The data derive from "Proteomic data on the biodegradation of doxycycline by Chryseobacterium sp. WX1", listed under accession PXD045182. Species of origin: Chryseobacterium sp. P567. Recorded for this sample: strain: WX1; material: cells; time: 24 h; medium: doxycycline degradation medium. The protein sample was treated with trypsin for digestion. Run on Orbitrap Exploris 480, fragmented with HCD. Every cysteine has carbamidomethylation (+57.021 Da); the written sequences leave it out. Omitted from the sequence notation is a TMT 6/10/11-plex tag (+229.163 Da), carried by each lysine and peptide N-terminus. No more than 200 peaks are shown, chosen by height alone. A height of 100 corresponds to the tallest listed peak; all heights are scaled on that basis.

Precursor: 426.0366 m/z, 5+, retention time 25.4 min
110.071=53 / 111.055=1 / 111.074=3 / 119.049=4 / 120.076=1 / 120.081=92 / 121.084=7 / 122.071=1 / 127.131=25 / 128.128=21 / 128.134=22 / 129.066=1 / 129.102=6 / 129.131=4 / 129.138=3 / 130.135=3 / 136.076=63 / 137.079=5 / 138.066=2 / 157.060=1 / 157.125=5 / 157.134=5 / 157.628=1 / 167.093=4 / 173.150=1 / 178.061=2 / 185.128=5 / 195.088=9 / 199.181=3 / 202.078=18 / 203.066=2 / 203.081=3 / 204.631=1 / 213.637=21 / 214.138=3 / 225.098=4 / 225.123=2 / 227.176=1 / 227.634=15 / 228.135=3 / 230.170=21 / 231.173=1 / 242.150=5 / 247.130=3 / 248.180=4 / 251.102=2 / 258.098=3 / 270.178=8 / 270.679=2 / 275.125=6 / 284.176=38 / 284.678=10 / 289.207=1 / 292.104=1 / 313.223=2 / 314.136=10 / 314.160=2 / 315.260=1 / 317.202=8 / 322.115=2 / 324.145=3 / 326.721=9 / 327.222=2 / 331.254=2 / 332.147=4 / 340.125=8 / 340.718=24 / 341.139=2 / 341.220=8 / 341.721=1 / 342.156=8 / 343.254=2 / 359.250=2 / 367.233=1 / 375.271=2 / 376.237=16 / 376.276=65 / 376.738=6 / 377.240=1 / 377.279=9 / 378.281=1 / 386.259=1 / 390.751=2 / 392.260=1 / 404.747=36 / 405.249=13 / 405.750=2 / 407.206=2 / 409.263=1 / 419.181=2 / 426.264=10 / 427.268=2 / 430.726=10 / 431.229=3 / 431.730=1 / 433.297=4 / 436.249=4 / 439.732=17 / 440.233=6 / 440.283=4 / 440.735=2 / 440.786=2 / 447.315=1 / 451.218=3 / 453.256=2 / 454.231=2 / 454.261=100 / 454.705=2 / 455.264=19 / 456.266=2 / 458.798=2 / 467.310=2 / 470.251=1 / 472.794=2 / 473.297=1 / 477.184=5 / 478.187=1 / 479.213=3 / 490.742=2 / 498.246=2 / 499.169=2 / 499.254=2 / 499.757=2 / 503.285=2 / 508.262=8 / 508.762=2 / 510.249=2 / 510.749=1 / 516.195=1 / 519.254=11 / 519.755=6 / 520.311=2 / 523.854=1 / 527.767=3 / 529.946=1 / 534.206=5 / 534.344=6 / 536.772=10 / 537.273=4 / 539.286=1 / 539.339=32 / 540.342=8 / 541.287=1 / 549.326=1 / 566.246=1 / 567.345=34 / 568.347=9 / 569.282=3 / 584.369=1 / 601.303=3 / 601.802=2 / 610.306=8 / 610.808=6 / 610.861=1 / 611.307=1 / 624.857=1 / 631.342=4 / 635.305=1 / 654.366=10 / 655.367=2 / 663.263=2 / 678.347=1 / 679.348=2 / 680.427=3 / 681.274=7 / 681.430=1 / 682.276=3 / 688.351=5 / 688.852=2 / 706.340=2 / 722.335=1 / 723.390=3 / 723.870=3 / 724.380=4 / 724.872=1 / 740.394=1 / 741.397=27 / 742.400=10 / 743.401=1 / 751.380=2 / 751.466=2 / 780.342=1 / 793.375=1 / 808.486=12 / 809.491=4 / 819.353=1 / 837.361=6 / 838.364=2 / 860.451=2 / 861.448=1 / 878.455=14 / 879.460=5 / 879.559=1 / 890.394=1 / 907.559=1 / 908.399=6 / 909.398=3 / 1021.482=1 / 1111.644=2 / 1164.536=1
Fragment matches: 376.276 [y1 +K]; 539.339 [y2 +Y]; 654.366 [y3 +D]; 741.397 [y4 +S]; 878.455 [y5 +H]; 439.732 [y5^2]; 508.262 [y6^2 +H]; 536.772 [y7^2 +G]; 610.306 [y8^2 +F]; 407.206 [y8^3]; 688.351 [y10^2 +GV]; 723.870 [y11^2 +A]; 317.202 [b1 +S]; 454.261 [b2 +H]; 227.634 [b2^2]; 567.345 [b3 +I]; 284.176 [b3^2]; 680.427 [b4 +L]; 340.718 [b4^2]; 751.466 [b5 +A]; 376.237 [b5^2]; 808.486 [b6 +G]; 404.747 [b6^2]; 907.559 [b7 +V]; 1111.644 [b9 +FG]; 624.857 [b10^2 +H]; 529.946 [b13^3 +HSD]; 359.250 [y1-NH3]; 723.390 [y4-H2O]; 860.451 [y5-H2O]; 430.726 [y5-H2O^2]; 527.767 [y7-H2O^2]; 601.303 [y8-H2O^2]; 679.348 [y10-H2O^2]; 436.249 [b2-H2O]; 367.233 [b5-H2O^2]; 289.207 [a1]; 879.559 [a7]; 129.066 [internal AG]; 157.134 [internal LA-CO]; 167.093 [internal GH-CO]; 185.128 [internal LA]; 195.088 [internal GH]; 199.181 [internal IL-CO]; 203.066 [internal SD]; 225.098 [internal HS]; 227.176 [internal IL]; 228.135 [internal AGV]; 242.150 [internal LAG]; 247.130 [internal HH-CO]; 275.125 [internal HH]; 322.115 [internal HSD-H2O]; 332.147 [internal GHH]; 340.125 [internal HSD]; 341.220 [internal LAGV]; 342.156 [internal FGH]; 419.181 [internal GHHS]; 477.184 [internal HHSD]; 479.213 [internal FGHH]; 110.071 [imm(H)]; 120.081 [imm(F)]; 136.076 [imm(Y)]; 230.170 [tag ion]; 127.131 [reporter]; 128.128 [reporter]; 128.134 [reporter]; 129.131 [reporter]; 129.138 [reporter]; 130.135 [reporter]; 111.074 [imm(H) 13C]; 121.084 [imm(F) 13C]; 137.079 [imm(Y) 13C]; 231.173 [tag ion 13C]; 284.678 [b3^2 13C]; 376.738 [b5^2 13C]; 377.240 [b5^2 13C2]; 377.279 [y1 13C]; 378.281 [y1 13C2]; 405.249 [b6^2 13C]; 405.750 [b6^2 13C2]; 431.229 [y5-H2O^2 13C]; 431.730 [y5-H2O^2 13C2]; 440.233 [y5^2 13C]; 440.735 [y5^2 13C2]; 455.264 [b2 13C]; 456.266 [b2 13C2]; 478.187 [internal HHSD 13C]; 508.762 [y6^2 13C]; 537.273 [y7^2 13C]; 540.342 [y2 13C]; 568.347 [b3 13C]; 601.802 [y8-H2O^2 13C]; 610.808 [y8^2 13C]; 611.307 [y8^2 13C2]; 655.367 [y3 13C]; 681.430 [b4 13C]; 688.852 [y10^2 13C]; 742.400 [y4 13C]; 743.401 [y4 13C2]; 809.491 [b6 13C]; 861.448 [y5-H2O 13C]; 879.460 [y5 13C]
Possible identities:
1) SHILAGVFGHHSDYK (prob. 99%)
Formula: C92[13C]8H150N24[15N]2O25; Intensity explained: 79%; Protein match: Uncharacterized protein (EU348_09640, A0A411DM40); Measured neutral mass: 2125.147 Da